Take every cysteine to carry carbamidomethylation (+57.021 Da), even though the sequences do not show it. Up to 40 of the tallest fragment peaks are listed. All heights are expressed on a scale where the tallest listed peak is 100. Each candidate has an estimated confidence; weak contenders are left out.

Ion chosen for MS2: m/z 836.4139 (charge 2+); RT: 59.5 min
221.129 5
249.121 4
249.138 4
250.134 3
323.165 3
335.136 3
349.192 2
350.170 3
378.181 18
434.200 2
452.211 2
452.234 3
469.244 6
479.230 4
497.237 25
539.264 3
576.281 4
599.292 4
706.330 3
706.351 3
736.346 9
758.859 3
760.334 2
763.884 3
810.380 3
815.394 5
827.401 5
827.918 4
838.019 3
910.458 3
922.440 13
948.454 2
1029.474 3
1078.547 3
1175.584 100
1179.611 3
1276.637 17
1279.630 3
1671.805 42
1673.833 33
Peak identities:
349.19	y3 +AMK
599.29	y5 +SY
736.35	y6 +H
922.44	y8 +SV
1078.55	y10 +GV
1175.58	y11 +P
1276.64	y12 +T
249.12	b2 +FT
497.24	b4 +FT
378.18	b3-H2O
479.23	b4-H2O
576.28	b5-H2O
221.13	a2
469.24	a4
827.40	prec-H2O²⁺
350.17	internal TFT
Proposed peptide: FTFTPGVSVHSYAMK, confident
Mods: none | Molecular formula: C78H114N18O21S | Monoisotopic mass: 1670.8127 Da | Mass error: +0.3 ppm | Matched intensity: 61% | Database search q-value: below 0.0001 | Protein match: Outer membrane receptor proteins, mostly Fe transport (SAMN05444388_101457, A0A1M5GKQ4) | Location: 579-593 | Protein's organism: Flavobacterium johnsoniae | Measured neutral mass: 1670.813 Da | Stretches of unproven order: F1-T2, G6-V7, S8-V9, S11-Y12, A13-K15

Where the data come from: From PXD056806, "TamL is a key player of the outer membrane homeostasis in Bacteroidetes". Taxonomy: Flavobacterium johnsoniae. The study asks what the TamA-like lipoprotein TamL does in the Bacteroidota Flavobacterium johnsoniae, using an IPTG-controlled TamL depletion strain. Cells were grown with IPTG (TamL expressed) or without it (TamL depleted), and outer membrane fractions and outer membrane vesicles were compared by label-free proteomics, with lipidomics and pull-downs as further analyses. The digesting enzyme was trypsin. Instrument for these spectra: timsTOF Pro.